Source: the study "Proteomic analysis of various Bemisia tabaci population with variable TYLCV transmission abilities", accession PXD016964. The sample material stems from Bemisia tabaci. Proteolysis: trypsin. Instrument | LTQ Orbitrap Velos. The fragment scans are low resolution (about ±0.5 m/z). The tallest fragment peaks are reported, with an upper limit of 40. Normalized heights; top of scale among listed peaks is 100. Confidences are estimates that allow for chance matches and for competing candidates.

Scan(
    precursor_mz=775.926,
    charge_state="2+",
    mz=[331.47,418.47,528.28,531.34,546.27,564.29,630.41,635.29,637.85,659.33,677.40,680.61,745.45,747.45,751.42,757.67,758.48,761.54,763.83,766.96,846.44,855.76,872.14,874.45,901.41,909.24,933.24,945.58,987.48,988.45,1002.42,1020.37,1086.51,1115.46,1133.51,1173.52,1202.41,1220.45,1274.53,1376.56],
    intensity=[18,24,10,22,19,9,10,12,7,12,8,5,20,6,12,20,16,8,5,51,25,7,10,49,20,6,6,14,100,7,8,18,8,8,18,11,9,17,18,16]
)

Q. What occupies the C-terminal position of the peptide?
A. R = arginine.

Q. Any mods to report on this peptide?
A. No reportable modification.

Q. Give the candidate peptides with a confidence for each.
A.
#1 LYTSVIEDVISGVR - near certain

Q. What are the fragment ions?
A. {"531.34": "y5", "546.27": "b5-H2O", "564.29": "b5", "630.41": "y6", "637.85": "y12²⁺", "659.33": "b6-H2O", "677.40": "b6", "745.45": "y7", "766.96": "prec-H2O²⁺", "874.45": "y8", "987.48": "y9", "988.45": "y9 13C", "1002.42": "b9-H2O", "1020.37": "b9", "1086.51": "y10", "1115.46": "b10-H2O", "1133.51": "b10", "1173.52": "y11", "1220.45": "b11", "1274.53": "y12", "1376.56": "b13"}

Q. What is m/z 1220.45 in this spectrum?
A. m/z 1220.45 is labelled b11, which refers to the first 11 residues (LYTSVIEDVIS), charge 1+.

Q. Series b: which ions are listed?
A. b5, b6, b9, b10, b11 and b13.

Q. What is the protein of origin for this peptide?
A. Transcription initiation factor IIA subunit 1 (BEMITA_LOCUS7846, A0A9P0AED5), residues 23 to 36.

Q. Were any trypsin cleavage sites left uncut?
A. None.